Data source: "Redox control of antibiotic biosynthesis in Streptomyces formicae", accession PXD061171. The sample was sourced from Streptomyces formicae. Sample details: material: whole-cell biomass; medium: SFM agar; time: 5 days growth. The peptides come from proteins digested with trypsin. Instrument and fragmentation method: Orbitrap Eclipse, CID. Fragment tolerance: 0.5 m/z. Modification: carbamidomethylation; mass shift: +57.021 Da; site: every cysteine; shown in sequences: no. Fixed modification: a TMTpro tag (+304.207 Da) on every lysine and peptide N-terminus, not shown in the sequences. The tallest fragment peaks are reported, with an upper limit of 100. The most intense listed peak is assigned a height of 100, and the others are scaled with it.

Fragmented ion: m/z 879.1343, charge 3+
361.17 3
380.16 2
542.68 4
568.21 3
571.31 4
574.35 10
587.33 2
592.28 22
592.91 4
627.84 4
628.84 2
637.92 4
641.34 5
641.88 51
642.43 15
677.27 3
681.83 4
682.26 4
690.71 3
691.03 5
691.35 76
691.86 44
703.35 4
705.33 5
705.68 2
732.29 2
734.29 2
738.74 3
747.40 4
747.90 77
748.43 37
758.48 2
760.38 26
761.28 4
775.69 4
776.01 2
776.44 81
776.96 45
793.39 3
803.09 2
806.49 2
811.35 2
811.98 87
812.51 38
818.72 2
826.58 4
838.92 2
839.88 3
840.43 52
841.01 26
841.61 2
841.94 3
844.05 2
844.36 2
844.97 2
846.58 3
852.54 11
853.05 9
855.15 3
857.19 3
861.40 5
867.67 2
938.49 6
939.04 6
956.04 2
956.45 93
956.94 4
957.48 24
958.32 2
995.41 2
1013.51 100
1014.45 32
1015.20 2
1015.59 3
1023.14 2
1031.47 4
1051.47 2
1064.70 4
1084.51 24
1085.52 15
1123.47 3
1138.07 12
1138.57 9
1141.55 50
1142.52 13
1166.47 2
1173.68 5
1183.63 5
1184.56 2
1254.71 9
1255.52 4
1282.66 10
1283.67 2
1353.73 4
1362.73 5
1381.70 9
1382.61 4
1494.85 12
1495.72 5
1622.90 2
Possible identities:
#1 TDAITYDVVVIGAGPVGENVADR (very strong, 99%)
Modified residues: only the fixed ones
Bonds covered: 13 of 22
Source protein: PF00070 family, FAD-dependent NAD(P)-disulfide oxidoreductase (KY5_7475, A0A291QM00)
Residues: 2-24
Species: Streptomyces formicae
Neutral mass: 2634.381 Da
Stretches of unproven order: T1-A3, Y6-V8, G12-A13, P15-V16, E18-V20, D22-R23
Ions assigned:
361.17  y3
571.31  y12++
574.35  y5 or b3-H2O
592.28  b3
627.84  y13++
641.88  b9++
691.35  b10++
703.35  y6
705.33  b4
747.90  b11++
760.38  y7
761.28  y7 M+1
776.44  y16++ or b12++
806.49  b5
811.98  b13++
840.43  b14++
956.45  y9
1013.51  y10
1014.45  y10 M+1
1084.51  y11 or b7
1138.07  b20++
1141.55  y12
1142.52  y12 M+1
1173.68  b21++
1183.63  b8
1184.56  b8 M+1
1254.71  y13 or a9
1282.66  b9
1283.67  b9 M+1
1353.73  y14
1381.70  b10
1382.61  b10 M+1
1494.85  b11
1495.72  b11 M+1
1622.90  b13